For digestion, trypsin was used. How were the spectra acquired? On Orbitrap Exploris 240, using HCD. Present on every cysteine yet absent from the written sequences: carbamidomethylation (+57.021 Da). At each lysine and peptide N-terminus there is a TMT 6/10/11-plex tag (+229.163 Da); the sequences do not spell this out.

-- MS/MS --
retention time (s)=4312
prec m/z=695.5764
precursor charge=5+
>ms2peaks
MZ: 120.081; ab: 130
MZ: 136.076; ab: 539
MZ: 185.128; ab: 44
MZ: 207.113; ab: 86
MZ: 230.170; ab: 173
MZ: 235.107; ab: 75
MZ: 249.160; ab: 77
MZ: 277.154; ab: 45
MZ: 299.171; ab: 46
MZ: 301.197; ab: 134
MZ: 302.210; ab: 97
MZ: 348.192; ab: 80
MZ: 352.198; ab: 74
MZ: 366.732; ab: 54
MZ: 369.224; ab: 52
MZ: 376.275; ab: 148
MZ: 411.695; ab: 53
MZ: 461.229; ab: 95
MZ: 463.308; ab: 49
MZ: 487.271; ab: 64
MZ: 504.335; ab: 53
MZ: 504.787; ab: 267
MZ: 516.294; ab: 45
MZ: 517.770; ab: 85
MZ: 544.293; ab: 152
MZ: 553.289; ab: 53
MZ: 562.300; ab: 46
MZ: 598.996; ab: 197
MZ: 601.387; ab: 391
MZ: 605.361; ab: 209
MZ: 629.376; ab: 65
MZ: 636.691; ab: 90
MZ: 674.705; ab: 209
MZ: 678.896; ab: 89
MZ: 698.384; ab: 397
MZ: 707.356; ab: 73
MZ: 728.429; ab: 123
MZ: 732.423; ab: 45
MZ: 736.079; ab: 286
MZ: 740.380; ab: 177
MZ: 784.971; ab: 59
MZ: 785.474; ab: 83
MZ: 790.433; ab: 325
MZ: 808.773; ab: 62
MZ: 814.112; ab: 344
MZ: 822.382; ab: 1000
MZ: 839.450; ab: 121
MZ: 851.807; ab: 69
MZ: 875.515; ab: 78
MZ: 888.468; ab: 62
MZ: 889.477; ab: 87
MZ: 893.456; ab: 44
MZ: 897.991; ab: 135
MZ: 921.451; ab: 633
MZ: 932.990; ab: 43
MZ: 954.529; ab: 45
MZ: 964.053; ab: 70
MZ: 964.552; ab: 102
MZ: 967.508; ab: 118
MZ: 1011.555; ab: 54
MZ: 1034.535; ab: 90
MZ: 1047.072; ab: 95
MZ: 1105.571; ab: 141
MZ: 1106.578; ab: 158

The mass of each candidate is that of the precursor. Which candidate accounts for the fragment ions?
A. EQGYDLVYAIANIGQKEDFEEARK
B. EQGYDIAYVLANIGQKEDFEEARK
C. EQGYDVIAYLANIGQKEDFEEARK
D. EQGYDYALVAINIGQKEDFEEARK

C: EQGYDVIAYLANIGQKEDFEEARK. Matches (b and y ions) = 20 for A, 18 for B, 24 for C and 16 for D.

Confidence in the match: 99%
Identified fragments:
  376.275 y1
  302.210 y3++
  366.732 y4++
  504.787 y6++
  562.300 y7++
  897.991 y11++
  598.996 y11+++
  954.529 y12++
  636.691 y12+++
  1011.555 y13++
  674.705 y13+++
  1047.072 y14++
  698.384 y14+++
  736.079 y15+++
  790.433 y16+++
  814.112 y17+++
  851.807 y18+++
  487.271 b2
  544.293 b3
  707.356 b4
  822.382 b5
  921.451 b6
  1034.535 b7
  1105.571 b8
  553.289 y7-H2O++
  889.477 y11-NH3++
  516.294 a3
  893.456 a6
  185.128 int(IA)
  207.113 int(AY-CO)
  235.107 int(AY)
  249.160 int(YL-CO)
  277.154 int(YL)
  299.171 int(LAN)
  348.192 int(IAY)
  120.081 immonium F
  136.076 immonium Y
  230.170 tag ion
  1106.578 b8 iso1
Looks chimeric with: EFSFVQLSDAYSTGSSLMPQK/4 at m/z 695.86, with y2 504.335, y3 601.387, y4 732.423, b4 740.380, b5 839.450, b6 967.508